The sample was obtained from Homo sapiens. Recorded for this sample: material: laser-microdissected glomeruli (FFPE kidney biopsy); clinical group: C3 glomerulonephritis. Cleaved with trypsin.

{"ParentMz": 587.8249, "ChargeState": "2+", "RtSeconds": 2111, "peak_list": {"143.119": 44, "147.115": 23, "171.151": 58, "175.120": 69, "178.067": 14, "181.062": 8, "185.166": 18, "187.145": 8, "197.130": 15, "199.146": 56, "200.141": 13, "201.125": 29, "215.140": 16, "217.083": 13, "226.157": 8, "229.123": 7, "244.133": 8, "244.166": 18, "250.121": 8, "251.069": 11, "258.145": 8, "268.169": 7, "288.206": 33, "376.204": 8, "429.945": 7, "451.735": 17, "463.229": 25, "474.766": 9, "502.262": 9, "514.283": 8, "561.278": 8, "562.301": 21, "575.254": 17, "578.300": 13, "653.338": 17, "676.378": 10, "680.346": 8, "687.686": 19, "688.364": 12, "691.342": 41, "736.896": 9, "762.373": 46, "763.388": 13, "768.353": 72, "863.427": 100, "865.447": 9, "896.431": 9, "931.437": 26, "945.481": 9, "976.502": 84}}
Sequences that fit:
  VVLTAEVSGGSR [99%]
Elemental formula: C49H87N15O18
Calculated mass: 1173.6354 Da
Mass error: -0.1 ppm
Share of listed intensity explained: 48%
Bonds covered: 7 of 11
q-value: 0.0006
Organism: Homo sapiens
Precursor neutral mass: 1173.635 Da
Stretches of unproven order: S8-S11
Interpreted peaks: 171.15 is a2, 175.12 is y1, 187.15 is internal LT-CO, 197.13 is internal LT-H2O, 199.15 is b2, 215.14 is internal LT, 463.23 is y5, 562.30 is y6, 691.34 is y7, 762.37 is y8, 863.43 is y9, 976.50 is y10